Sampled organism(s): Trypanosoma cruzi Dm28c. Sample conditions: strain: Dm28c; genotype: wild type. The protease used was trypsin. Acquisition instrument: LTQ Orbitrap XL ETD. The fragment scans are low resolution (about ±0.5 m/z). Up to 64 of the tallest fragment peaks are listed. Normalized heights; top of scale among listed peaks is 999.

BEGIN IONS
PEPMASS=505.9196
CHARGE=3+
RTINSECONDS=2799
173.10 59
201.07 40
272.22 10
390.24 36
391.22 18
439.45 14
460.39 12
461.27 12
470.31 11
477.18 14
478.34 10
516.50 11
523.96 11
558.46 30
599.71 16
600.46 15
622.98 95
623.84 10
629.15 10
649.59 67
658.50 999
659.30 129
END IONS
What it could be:
1. SLAEELEFAQGGHK - 30%
2. SIAEELEFAQGGHK - 30%
Measured neutral mass: 1514.737 Da
Peak labels under the best match: 173.10 (a2), 201.07 (b2), 558.46 (y10++), 622.98 (y11++), 649.59 (y12-H2O++), 658.50 (y12++)